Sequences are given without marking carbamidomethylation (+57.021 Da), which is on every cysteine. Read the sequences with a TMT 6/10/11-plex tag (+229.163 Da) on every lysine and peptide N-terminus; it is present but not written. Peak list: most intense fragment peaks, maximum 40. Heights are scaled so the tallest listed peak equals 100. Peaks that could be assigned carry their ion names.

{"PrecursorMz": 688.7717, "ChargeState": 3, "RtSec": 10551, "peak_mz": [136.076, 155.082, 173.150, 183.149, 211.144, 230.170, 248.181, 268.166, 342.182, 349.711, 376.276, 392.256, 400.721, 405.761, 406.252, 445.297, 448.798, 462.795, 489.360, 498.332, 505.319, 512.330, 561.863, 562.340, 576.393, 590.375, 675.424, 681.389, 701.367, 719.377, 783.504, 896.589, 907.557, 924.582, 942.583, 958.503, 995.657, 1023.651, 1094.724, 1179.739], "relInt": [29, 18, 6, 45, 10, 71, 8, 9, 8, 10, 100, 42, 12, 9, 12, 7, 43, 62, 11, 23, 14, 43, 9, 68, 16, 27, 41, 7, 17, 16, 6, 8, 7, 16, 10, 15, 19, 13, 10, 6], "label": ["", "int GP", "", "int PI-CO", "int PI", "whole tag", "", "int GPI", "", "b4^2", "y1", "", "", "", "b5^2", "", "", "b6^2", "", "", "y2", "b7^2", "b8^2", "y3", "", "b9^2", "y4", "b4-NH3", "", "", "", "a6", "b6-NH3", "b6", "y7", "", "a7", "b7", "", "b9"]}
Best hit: TRPNILVVGPILGEK
How sure: firm, 99%
PTMs: only the fixed ones
Formula: C89[13C]8H168N22[15N]2O24
Theoretical neutral mass: 2063.2872 Da
Mass error: +2.9 ppm
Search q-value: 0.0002
Precursor neutral mass: 2063.293 Da
Residues whose order the peaks leave open: T1-N4, P10-I11

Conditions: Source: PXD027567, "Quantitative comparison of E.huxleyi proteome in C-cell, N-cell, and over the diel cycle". Taxonomy: Emiliania huxleyi. Protease: trypsin. The mass spectrometer used was Q Exactive HF, with HCD as the fragmentation method.